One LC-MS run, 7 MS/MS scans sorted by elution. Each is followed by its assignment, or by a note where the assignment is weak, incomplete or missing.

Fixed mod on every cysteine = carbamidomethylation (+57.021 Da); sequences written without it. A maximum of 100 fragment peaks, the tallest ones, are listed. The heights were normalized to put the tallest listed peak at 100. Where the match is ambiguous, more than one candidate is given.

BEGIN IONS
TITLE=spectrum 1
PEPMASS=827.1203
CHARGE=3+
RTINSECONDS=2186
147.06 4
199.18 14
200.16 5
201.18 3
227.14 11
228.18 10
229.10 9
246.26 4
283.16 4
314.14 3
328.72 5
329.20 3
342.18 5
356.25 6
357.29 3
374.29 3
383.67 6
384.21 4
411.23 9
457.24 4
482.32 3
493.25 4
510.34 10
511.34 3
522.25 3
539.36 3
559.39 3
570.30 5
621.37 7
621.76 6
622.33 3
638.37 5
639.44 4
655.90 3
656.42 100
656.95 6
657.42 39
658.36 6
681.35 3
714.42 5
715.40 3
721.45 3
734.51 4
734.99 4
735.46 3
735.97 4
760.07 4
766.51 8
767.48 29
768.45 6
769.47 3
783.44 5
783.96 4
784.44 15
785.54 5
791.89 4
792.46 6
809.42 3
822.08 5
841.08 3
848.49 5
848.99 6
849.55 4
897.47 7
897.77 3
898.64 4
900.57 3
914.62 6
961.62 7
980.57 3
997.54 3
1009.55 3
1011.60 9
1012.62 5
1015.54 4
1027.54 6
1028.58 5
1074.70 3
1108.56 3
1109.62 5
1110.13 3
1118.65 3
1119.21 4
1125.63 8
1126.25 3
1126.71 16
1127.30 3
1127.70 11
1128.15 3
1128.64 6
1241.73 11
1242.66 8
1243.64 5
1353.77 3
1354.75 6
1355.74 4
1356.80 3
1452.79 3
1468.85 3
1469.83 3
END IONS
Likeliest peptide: ILEDDKISLVDLNNLQPGQQVK (0.99)
Peak identities:
mz,ion
147.06,y(1)
246.26,y(2)
374.29,y(3)
559.39,y(5)
656.42,y(6)
784.44,y(7)
1011.60,y(9)
1125.63,y(10)
1353.77,y(12)
1452.79,y(13)
227.14,b(2)
714.42,b(6)
914.62,b(8)
1027.54,b(9)
1126.71,b(10)
1241.73,b(11)
621.37,b(11)^2
1354.75,b(12)
1468.85,b(13)
734.99,b(13)^2
848.49,b(15)^2
638.37,y(6)-H2O
766.51,y(7)-H2O
767.48,y(7)-NH3
809.42,b(7)-H2O
1009.55,b(9)-H2O
199.18,a(2)
715.40,b(6) isotope
768.45,y(7)-NH3 isotope
785.54,y(7) isotope
1012.62,y(9) isotope
1028.58,b(9) isotope
1242.66,b(11) isotope
1355.74,b(12) isotope
1469.83,b(13) isotope

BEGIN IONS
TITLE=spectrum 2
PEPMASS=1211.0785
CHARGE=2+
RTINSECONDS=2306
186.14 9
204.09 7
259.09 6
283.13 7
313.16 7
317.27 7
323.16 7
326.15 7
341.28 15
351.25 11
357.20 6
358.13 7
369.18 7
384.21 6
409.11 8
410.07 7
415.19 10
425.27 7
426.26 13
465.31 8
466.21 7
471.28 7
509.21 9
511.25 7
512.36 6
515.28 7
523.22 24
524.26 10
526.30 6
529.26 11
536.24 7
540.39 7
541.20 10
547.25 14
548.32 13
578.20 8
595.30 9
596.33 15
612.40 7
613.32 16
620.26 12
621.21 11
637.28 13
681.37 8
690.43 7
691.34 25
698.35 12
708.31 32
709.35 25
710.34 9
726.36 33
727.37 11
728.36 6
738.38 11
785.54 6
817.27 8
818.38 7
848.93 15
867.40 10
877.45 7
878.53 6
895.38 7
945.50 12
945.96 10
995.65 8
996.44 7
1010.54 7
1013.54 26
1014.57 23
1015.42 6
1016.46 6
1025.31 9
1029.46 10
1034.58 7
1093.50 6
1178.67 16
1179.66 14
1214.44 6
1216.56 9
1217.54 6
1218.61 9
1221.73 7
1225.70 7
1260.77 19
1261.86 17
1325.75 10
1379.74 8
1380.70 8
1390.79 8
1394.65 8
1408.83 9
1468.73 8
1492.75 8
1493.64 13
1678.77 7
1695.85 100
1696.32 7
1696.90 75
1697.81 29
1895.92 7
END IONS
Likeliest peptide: GDANPASIPGTDFPITEEEYIGK (0.90)
Peak identities:
mz,ion
204.09,y(2)
317.27,y(3)
738.38,y(6)
867.40,y(7)
1178.67,y(10)
1325.75,y(11)
1695.85,y(15)
1895.92,y(17)
358.13,b(4)
526.30,b(6)
613.32,b(7)
726.36,b(8)
186.14,y(2)-H2O
1678.77,y(15)-NH3
341.28,b(4)-NH3
509.21,b(6)-NH3
595.30,b(7)-H2O
596.33,b(7)-NH3
708.31,b(8)-H2O
1225.70,b(13)-H2O
698.35,a(8)
727.37,b(8) isotope
1179.66,y(10) isotope

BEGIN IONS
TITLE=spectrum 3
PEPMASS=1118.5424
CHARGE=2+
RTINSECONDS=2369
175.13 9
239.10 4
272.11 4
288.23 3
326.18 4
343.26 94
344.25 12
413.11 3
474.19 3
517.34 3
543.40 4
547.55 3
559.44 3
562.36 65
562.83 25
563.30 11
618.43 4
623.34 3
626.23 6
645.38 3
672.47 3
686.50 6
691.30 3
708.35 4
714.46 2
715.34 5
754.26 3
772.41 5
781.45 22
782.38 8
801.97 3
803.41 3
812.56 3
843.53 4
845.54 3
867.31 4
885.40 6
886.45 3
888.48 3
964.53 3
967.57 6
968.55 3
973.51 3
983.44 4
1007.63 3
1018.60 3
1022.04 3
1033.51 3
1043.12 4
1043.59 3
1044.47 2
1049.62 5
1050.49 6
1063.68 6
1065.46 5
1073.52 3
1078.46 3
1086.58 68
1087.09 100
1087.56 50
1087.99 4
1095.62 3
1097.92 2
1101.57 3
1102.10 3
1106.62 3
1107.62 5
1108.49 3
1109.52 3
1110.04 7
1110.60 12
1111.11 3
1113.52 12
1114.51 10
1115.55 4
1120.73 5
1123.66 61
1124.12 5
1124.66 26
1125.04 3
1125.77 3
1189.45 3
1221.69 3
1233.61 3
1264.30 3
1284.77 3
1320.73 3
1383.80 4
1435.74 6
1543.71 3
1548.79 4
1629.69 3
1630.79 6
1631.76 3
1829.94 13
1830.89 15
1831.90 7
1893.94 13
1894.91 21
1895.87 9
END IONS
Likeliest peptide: M[+15.9949]GMFGTMIIDPAIRPMDPAR (0.55); or MGM[+15.9949]FGTMIIDPAIRPMDPAR (0.30); or anything else (0.15)
Peak identities, taking the likeliest candidate:
mz,ion
175.13,y(1)
343.26,y(3)
686.50,y(6)
1123.66,y(10)
562.36,y(10)^2
772.41,b(7)
885.40,b(8)
1113.52,b(10)
1893.94,b(17)
326.18,y(3)-NH3
1106.62,y(10)-NH3
1221.69,y(11)-NH3
623.34,b(6)-H2O
754.26,b(7)-H2O
867.31,b(8)-H2O
1630.79,b(15)-NH3
886.45,b(8) isotope
1114.51,b(10) isotope
1631.76,b(15)-NH3 isotope

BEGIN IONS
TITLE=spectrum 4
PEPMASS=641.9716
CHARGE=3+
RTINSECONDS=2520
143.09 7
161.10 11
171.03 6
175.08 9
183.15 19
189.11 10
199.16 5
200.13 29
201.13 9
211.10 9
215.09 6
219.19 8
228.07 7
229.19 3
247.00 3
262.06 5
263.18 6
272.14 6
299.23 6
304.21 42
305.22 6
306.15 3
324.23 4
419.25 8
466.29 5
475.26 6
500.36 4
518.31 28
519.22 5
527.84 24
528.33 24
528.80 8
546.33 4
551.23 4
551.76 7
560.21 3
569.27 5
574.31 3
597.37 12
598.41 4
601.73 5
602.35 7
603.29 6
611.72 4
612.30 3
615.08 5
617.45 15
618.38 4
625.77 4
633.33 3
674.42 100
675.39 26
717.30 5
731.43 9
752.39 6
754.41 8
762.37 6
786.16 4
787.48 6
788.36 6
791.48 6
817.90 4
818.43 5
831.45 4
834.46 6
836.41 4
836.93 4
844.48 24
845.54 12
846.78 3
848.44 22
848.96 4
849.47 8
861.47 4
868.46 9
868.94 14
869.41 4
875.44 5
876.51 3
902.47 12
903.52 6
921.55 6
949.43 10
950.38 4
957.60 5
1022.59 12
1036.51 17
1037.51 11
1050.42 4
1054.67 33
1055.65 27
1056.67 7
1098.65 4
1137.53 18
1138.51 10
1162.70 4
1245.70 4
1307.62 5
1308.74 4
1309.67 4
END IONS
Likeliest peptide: STTMGHFLM[+15.9949]DLGVVDER (0.99)
Peak identities:
mz,ion
175.08,y(1)
304.21,y(2)
419.25,y(3)
518.31,y(4)
617.45,y(5)
674.42,y(6)
787.48,y(7)
902.47,y(8)
1162.70,y(10)
752.39,y(13)^2
817.90,y(14)^2
868.46,y(15)^2
189.11,b(2)
211.10,b(4)^2
762.37,b(7)
1022.59,b(9)
1137.53,b(10)
569.27,b(10)^2
1307.62,b(12)
272.14,b(3)-H2O
597.37,b(6)-H2O
161.10,a(2)
519.22,y(4) isotope
598.41,b(6)-H2O isotope
618.38,y(5) isotope
675.39,y(6) isotope
903.52,y(8) isotope
1138.51,b(10) isotope
1308.74,b(12) isotope

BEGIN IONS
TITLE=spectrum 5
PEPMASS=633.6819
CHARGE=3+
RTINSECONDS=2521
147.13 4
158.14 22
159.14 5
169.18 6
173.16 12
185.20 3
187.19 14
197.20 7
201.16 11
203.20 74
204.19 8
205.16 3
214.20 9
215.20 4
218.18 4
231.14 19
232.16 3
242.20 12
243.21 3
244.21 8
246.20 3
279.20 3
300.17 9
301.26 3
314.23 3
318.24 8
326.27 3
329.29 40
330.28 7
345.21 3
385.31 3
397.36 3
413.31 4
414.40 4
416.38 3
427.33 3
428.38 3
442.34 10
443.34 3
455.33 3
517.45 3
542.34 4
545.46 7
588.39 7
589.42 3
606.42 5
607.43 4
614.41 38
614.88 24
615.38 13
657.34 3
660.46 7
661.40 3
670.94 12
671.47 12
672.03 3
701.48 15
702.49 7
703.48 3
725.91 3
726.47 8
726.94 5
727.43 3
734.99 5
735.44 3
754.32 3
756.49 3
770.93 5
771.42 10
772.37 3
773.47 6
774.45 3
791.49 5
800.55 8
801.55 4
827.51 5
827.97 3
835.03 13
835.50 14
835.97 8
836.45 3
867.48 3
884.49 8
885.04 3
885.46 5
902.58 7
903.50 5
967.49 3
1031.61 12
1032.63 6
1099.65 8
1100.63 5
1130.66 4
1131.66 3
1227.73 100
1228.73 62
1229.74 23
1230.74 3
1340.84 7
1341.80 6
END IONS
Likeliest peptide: MVSLQIPVEELDELRK (0.99)
Peak identities:
mz,ion
147.13,y(1)
416.38,y(3)
545.46,y(4)
660.46,y(5)
773.47,y(6)
902.58,y(7)
1031.61,y(8)
1130.66,y(9)
1227.73,y(10)
614.41,y(10)^2
1340.84,y(11)
670.94,y(11)^2
734.99,y(12)^2
791.49,y(13)^2
835.03,y(14)^2
231.14,b(2)
318.24,b(3)
300.17,b(3)-H2O
413.31,b(4)-H2O
542.34,b(5)-NH3
203.20,a(2)
661.40,y(5) isotope
774.45,y(6) isotope
1032.63,y(8) isotope
1131.66,y(9) isotope
1228.73,y(10) isotope
1341.80,y(11) isotope

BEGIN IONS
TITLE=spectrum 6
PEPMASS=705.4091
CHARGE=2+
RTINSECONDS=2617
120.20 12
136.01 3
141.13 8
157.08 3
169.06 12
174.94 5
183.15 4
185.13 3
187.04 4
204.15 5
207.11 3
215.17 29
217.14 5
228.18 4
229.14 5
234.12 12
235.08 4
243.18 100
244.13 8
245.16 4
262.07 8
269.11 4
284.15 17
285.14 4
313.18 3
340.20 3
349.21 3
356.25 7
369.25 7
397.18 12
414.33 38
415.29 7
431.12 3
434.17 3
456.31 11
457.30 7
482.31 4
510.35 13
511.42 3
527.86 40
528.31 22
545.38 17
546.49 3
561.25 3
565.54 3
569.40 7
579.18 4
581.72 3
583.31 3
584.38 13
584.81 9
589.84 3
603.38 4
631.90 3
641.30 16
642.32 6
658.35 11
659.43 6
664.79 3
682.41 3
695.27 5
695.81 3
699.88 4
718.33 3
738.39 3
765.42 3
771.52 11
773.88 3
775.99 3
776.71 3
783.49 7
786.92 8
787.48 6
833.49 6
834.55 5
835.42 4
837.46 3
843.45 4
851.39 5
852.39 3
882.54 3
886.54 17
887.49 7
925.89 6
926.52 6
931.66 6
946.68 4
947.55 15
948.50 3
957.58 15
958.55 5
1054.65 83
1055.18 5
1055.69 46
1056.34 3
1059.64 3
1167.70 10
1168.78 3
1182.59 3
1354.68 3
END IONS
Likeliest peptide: IEIPADIIMPIGK (0.99)
Peak identities:
mz,ion
204.15,y(2)
414.33,y(4)
545.38,y(5)
658.35,y(6)
771.52,y(7)
886.54,y(8)
957.58,y(9)
1054.65,y(10)
527.86,y(10)^2
1167.70,y(11)
584.38,y(11)^2
243.18,b(2)
356.25,b(3)
215.17,a(2)
415.29,y(4) isotope
546.49,y(5) isotope
659.43,y(6) isotope
887.49,y(8) isotope
958.55,y(9) isotope
1168.78,y(11) isotope

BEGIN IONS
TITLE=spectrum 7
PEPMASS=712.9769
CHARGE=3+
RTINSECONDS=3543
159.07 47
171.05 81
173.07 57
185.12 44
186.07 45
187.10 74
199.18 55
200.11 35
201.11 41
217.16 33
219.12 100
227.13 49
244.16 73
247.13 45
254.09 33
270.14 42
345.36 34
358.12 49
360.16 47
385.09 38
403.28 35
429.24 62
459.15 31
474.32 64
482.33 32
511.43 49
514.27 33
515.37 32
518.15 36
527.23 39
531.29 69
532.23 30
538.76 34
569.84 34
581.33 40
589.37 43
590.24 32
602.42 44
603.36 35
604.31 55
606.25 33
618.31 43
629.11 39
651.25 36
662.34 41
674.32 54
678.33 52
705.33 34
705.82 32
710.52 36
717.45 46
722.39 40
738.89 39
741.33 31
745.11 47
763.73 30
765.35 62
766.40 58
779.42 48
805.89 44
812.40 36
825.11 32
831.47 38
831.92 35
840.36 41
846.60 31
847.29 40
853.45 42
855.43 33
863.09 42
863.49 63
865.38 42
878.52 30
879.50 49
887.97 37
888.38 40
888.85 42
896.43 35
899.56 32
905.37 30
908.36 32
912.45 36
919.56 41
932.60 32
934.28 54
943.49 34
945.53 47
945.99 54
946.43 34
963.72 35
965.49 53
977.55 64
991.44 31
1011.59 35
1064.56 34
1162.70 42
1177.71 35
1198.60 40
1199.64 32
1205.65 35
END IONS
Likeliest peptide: [-17.0265]-QIQCDTCNGSGCKPGTDKK (0.60); or anything else (0.40)
Peak identities: none made

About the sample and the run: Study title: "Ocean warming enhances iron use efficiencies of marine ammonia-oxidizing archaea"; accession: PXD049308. Source species: Nitrosopumilus maritimus SCM1. The enzyme used for digestion was trypsin. The mass spectrometer was Orbitrap Fusion. Fragment tolerance: 0.5 m/z.